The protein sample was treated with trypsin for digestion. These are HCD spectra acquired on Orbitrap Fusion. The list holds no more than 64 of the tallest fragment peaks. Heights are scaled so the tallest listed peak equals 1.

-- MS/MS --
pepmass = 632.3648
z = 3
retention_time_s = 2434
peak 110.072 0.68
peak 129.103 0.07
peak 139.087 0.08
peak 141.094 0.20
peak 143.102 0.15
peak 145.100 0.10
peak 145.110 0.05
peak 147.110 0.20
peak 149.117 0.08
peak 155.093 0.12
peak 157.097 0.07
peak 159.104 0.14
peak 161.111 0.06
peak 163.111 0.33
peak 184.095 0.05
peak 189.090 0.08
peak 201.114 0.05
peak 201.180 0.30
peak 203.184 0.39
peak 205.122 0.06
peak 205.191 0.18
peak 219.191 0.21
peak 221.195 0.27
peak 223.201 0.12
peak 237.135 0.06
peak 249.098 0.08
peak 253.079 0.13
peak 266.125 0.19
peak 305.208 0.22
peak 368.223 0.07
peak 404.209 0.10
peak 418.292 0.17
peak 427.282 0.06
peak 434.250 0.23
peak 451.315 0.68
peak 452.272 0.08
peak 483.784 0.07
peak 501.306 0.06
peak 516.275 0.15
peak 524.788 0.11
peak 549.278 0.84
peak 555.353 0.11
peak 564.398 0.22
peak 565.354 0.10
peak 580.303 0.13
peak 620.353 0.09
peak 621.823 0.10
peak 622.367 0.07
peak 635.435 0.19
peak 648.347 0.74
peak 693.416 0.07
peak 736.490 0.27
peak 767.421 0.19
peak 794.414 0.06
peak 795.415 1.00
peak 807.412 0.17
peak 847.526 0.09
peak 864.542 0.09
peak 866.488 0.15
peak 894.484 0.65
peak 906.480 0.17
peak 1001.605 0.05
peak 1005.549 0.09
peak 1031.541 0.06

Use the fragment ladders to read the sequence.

With a charge of 3+, the precursor at m/z 632.3648 amounts to 1894.073 Da as a neutral molecule.

y-ion ladder, read starting at the C-terminus, from H2O plus a proton (19.018):
y1 451.315: +432.297 = K(+304.21)
y2 564.398: +113.083 = L/I
y3 635.435: +71.037 = A
y4 736.490: +101.055 = T
y5 864.542: +128.052 = Q
y6 1001.605: +137.063 = H
Subtract the last y ion from the whole peptide (MH+): 893.47 = a gap of unknown composition

b ions: N-terminus first, starting mass one proton (1.007):
b1 434.250: +433.243 = E with the terminal +304.21
b2 549.278: +115.028 = D
b3 648.347: +99.069 = V
b4 795.415: +147.068 = F
b5 894.484: +99.069 = V
b6 1031.541: +137.057 = H

matched_peptide = [+304.2054]-EDVFVHQTAIK[+304.2054]; calculated_mass = 1894.077 Da. These steps cannot tell L from I.

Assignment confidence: secure
Fragment annotation:
110.072 → immonium H
237.135 → internal VH
266.125 → internal HQ
434.250 → b1
451.315 → y1
501.306 → y6^2
516.275 → b6^2
549.278 → b2
564.398 → y2
580.303 → b7^2
620.353 → a3
621.823 → b8-H2O^2
635.435 → y3
648.347 → b3
736.490 → y4
767.421 → a4
795.415 → b4
864.542 → y5
866.488 → a5
894.484 → b5
1001.605 → y6
1031.541 → b6